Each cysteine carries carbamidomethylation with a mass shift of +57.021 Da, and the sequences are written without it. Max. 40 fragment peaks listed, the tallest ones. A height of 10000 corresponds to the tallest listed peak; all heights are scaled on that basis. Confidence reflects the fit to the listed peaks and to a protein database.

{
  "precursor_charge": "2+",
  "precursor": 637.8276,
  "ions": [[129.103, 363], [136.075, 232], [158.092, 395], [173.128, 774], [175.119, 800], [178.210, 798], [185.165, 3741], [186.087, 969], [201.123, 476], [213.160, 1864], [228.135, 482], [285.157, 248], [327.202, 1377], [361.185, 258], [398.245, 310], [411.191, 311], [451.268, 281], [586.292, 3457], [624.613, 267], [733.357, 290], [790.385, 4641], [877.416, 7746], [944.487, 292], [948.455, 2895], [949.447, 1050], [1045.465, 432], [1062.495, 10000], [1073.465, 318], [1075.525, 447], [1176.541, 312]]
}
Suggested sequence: VINASGFPQGER, near certain
Mods: none; Molecular formula: C55H87N17O18; Precursor mass error: -0.7 ppm; Intensity explained: 87%; Cleavages seen: 8 of 11; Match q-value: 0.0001; Protein: Calcium-binding mitochondrial carrier protein Aralar1 isoform X1 (LOC113500848, A0A7E5WA69); Protein positions: 216-227; Measured neutral mass: 1273.641 Da
Fragment matches:
175.119	y_1
361.185	y_3
586.292	y_5
733.357	y_6
790.385	y_7
877.416	y_8
948.455	y_9
1062.495	y_10
213.160	b_2
327.202	b_3
398.245	b_4
158.092	y_1-NH3
1045.465	y_10-NH3
185.165	a_2
186.087	NA internal
228.135	IN internal

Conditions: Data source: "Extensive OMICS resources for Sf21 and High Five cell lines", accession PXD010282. Organisms in this study: Spodoptera frugiperda and Trichoplusia ni. Sample details: strain: High Five; material: cells; extract: tryptic peptides, high pH reversed-phase prefractionated; method: MaxQuant Andromeda peak list, HCD FTMS. Protease for the digest: trypsin. Peaks come from MaxQuant's processed lists, in which most multiply charged fragments are given as 1+.